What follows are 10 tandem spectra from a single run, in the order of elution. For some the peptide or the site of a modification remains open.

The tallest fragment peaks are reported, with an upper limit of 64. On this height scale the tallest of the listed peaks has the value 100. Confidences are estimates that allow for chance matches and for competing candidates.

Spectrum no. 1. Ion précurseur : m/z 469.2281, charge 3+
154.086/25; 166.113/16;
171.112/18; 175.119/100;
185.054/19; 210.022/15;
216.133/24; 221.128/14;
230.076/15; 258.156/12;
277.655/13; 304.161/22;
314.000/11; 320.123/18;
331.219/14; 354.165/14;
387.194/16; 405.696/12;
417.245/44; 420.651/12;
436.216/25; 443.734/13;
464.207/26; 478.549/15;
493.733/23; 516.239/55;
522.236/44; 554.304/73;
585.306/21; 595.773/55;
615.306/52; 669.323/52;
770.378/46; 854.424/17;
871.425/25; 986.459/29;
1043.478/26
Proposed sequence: SKFGDTTDHIER, secure, 99%
Formula: C59H92N18O22 | Error: -0.6 ppm | Protein's organism: Salmo salar | Cleavage: one end was not made by the enzyme
Peaks accounted for:
- 175.12: y1
- 304.16: y2
- 417.25: y3
- 554.30: y4
- 277.66: y4^2
- 669.32: y5
- 770.38: y6
- 871.43: y7
- 436.22: y7^2
- 986.46: y8
- 493.73: y8^2
- 1043.48: y9
- 522.24: y9^2
- 595.77: y10^2
- 216.13: b2
- 320.12: int(FGD)

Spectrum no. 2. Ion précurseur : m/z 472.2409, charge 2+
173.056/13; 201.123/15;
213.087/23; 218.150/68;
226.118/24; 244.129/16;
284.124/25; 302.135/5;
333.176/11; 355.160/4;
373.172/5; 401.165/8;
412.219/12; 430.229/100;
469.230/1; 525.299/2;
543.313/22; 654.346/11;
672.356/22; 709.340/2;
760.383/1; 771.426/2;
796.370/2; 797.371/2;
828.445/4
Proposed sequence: N[Deamidated]GVEIPDAK, secure, 99%
Formula: C40H66N10O16 | Error: +1.5 ppm
Peaks accounted for:
- 218.15: y2
- 333.18: y3
- 430.23: y4
- 543.31: y5
- 672.36: y6
- 771.43: y7
- 828.45: y8
- 173.06: b2
- 401.17: b4
- 797.37: b8
- 201.12: y2-NH3
- 412.22: y4-H2O
- 525.30: y5-H2O
- 654.35: y6-H2O
- 244.13: a3
- 373.17: a4
- 213.09: int(PD)
- 284.12: int(PDA)

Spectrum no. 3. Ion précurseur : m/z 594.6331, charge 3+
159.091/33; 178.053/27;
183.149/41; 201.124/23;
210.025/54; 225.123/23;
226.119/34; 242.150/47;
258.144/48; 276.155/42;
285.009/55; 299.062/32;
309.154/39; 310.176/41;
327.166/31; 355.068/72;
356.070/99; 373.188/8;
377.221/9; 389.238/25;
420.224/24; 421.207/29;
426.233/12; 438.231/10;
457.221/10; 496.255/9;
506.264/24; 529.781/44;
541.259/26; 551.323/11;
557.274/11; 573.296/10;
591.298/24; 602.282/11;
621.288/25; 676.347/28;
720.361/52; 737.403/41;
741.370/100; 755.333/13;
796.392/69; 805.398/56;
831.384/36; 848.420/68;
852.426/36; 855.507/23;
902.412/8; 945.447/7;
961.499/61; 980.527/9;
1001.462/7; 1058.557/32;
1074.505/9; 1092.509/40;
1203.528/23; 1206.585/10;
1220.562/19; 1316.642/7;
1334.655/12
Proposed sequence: [Delta:H(2)C(2)]-DGKVDFNKDWIQYK, probable, 85%
Error: -0.5 ppm | Protein's organism: Salmo salar
Peaks accounted for:
- 310.18: y2
- 438.23: y3
- 551.32: y4
- 737.40: y5
- 852.43: y6
- 980.53: y7
- 327.17: b3
- 426.23: b4
- 541.26: b5
- 420.22: y3-H2O
- 421.21: y3-NH3
- 720.36: y5-NH3
- 309.15: b3-H2O
- 457.22: b8-NH3^2
- 159.09: W immonium

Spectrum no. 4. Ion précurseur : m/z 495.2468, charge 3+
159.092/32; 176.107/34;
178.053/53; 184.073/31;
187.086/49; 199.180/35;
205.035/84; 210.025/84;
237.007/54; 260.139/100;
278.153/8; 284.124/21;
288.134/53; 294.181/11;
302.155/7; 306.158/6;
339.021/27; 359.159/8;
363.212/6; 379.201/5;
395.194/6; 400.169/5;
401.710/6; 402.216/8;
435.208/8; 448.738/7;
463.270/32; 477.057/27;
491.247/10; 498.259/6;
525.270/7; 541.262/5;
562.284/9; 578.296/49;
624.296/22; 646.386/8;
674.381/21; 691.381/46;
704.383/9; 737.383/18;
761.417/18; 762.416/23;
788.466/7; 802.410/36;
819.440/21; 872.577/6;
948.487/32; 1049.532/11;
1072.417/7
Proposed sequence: TWFTEQLDK[Carbamidomethyl]MK, favoured, 75%
Peaks accounted for:
- 278.15: y2
- 463.27: y3
- 578.30: y4
- 691.38: y5
- 819.44: y6
- 948.49: y7
- 1049.53: y8
- 525.27: y8^2
- 288.13: b2
- 435.21: b3
- 802.41: y6-NH3
- 401.71: y6-NH3^2
- 260.14: a2
- 359.16: int(TEQ)
- 159.09: W immonium

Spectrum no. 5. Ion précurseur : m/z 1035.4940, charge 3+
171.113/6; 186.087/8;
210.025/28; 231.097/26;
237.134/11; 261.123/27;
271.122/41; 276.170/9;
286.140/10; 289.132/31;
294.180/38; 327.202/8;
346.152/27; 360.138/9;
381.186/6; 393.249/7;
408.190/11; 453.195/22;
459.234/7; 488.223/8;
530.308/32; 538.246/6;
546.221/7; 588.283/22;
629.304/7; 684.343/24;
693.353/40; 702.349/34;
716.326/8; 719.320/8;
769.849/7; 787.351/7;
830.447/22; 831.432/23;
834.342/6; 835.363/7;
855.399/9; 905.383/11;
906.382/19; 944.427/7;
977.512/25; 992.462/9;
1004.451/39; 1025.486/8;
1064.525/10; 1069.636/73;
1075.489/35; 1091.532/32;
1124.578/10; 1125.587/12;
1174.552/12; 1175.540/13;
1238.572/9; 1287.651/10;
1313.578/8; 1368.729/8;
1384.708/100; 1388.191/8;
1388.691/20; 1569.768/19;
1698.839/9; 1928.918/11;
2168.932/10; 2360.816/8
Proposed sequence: C[Carbamidomethyl]KGLEMDAVAVTEEGQPYFFKGDHVFK at M+2, secure, 99%
Formula: C140H208N34O42S2 | Protein's organism: Salmo salar
Peaks accounted for:
- 294.18: y2
- 393.25: y3
- 530.31: y4
- 702.35: y6
- 830.45: y7
- 977.51: y8
- 1124.58: y9
- 1287.65: y10
- 1384.71: y11
- 1569.77: y13
- 1698.84: y14
- 1928.92: y16
- 289.13: b2
- 346.15: b3
- 459.23: b4
- 588.28: b5
- 719.32: b6
- 834.34: b7
- 905.38: b8
- 453.20: b8^2
- 1004.45: b9
- 1075.49: b10
- 538.25: b10^2
- 1174.55: b11
- 276.17: y2-H2O
- 684.34: y6-H2O
- 271.12: b2-H2O
- 629.30: b12-H2O^2
- 787.35: b15-NH3^2
- 171.11: int(GL)
- 186.09: int(GQ)
- 231.10: int(TE)
- 237.13: int(HV)
- 261.12: int(PY)
- 286.14: int(DAV)
- 360.14: int(TEE)
- 408.19: int(PYF)
- 906.38: b8+i
- 1125.59: y9+i

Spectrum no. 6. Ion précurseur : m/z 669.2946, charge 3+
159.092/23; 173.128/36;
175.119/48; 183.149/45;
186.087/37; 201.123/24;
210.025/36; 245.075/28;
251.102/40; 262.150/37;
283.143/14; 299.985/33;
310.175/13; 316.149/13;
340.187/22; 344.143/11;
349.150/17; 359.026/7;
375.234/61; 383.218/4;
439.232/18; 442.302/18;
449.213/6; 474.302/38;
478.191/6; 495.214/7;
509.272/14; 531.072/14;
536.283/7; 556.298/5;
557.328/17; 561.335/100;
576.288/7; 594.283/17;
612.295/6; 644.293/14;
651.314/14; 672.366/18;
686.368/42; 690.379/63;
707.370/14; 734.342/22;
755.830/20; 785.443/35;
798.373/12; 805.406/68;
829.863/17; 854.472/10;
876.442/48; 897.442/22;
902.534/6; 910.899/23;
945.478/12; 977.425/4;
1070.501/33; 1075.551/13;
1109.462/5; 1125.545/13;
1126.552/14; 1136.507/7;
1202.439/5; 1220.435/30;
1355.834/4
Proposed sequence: GQYFSFLEDYGTHYTR and a sodium ion in place of a proton (+21.982 Da), position not fixed by the fragments, uncertain, 40%
Peaks accounted for:
- 175.12: y1
- 439.23: y3
- 576.29: y4
- 449.21: y7^2
- 755.83: y12^2
- 910.90: y14^2
- 186.09: b2
- 349.15: b3
- 1109.46: b9

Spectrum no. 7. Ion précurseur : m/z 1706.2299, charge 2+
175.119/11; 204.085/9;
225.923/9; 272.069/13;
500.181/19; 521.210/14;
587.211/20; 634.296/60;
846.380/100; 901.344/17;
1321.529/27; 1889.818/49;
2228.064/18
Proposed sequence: QC[Carbamidomethyl]LDSQWEELAC[Carbamidomethyl]PTAQAVC[Carbamidomethyl]WEPDIC[Carbamidomethyl]GER at M+3, uncertain, 40% or QC[Carbamidomethyl]LDSQWEELAC[Carbamidomethyl]PTAQ[Deamidated]AVC[Carbamidomethyl]WEPDIC[Carbamidomethyl]GER at M+2, outside chance, 20%
Peaks accounted for (top candidate):
- 175.12: y1
- 521.21: y4
- 634.30: y5
- 846.38: y7
- 1321.53: y10
- 272.07: b2-NH3
- 500.18: b4-NH3
- 587.21: b5-NH3
- 901.34: b7-NH3

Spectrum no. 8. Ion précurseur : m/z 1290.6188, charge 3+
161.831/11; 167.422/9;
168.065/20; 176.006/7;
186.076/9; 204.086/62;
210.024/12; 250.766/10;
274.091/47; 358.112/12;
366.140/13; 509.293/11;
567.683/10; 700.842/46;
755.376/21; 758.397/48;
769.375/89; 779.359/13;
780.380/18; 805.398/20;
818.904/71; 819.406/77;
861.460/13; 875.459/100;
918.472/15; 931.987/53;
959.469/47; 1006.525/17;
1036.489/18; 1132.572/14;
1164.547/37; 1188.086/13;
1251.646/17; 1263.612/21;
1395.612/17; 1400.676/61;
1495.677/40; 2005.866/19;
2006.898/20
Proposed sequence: LRNEMLFMEVHHVLIFFTDGAYNMGGSPENTVAK at M+2, favoured, 65% or LRNEMLFMEVHHVLIFFTDGAYN[Deamidated]MGGSPENTVAK at M+1, outside chance, 25%
Protein's organism: Salmo salar
Peaks accounted for (top candidate):
- 758.40: y7
- 959.47: y10
- 1495.68: y15
- 2005.87: y19
- 1164.55: b9
- 1263.61: b10
- 1400.68: b11
- 700.84: b11^2
- 769.38: b12^2
- 818.90: b13^2
- 875.46: b14^2
- 931.99: b15^2
- 819.41: b13^2+i

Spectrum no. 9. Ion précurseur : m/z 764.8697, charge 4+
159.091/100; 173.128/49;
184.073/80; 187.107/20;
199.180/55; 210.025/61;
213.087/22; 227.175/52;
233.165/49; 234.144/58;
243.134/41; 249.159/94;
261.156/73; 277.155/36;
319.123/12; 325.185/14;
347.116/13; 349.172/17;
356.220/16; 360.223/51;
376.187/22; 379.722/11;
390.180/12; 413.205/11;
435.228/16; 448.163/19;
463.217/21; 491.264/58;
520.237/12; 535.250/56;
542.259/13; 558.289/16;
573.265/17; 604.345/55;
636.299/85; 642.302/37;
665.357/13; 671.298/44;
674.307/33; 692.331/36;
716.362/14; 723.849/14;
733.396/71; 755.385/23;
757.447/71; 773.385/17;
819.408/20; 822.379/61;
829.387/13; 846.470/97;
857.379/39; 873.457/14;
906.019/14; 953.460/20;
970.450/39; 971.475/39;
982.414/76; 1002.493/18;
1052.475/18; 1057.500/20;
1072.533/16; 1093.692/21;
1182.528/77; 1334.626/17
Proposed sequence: GASLDFISLPDSKNEWISIC[Carbamidomethyl]WTWDSK at M+1, probable, 90%
Formula: C139H203N33O43S
Peaks accounted for:
- 234.14: y2
- 349.17: y3
- 535.25: y4
- 636.30: y5
- 822.38: y6
- 982.41: y7
- 1182.53: y9
- 970.45: y15^2
- 573.27: b6-H2O
- 773.39: b8-H2O
- 376.19: int(LDF)
- 413.21: int(SLPD)
- 448.16: int(C[Carbamidomethyl]WT)
- 463.22: int(SLDF)
- 542.26: int(PDSKN)
- 671.30: int(PDSKNE)
- 159.09: W immonium

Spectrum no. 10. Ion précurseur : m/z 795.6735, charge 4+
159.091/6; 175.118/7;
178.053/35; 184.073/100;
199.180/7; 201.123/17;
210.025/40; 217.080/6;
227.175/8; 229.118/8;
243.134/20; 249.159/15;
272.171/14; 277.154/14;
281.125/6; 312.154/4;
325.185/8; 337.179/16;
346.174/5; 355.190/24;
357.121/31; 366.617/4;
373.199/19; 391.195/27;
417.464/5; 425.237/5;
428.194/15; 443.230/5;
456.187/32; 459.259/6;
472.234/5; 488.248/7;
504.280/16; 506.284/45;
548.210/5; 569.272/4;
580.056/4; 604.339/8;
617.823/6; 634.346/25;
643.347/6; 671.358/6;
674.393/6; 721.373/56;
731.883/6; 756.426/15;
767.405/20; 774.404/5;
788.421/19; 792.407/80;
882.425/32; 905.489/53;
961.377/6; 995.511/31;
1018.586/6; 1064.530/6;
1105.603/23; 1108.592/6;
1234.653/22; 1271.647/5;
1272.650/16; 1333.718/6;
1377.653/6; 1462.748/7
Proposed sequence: LYNLLGVEDTEELLIEVESLIASGAPHPR at M+2, secure, 99%
Formula: C142H229N35O47 | Protein's organism: Salmo salar
Peaks accounted for:
- 175.12: y1
- 272.17: y2
- 506.28: y4
- 634.35: y6
- 721.37: y7
- 792.41: y8
- 905.49: y9
- 1018.59: y10
- 1105.60: y11
- 1234.65: y12
- 617.82: y12^2
- 1333.72: y13
- 1462.75: y14
- 731.88: y14^2
- 788.42: y15^2
- 277.15: b2
- 391.20: b3
- 504.28: b4
- 674.39: b6
- 774.40: y8-H2O
- 1272.65: y24-NH3^2
- 756.43: b7-NH3
- 249.16: a2
- 199.18: int(LL-CO)
- 201.12: int(SL)
- 217.08: int(DT)
- 227.18: int(LL)
- 229.12: int(VE)
- 243.13: int(EL)

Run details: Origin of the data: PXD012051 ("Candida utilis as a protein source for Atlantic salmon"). The origin of the sample is Salmo salar. Sample details: material: blood plasma. The proteins underwent trypsin digestion. The spectra were recorded on Q Exactive.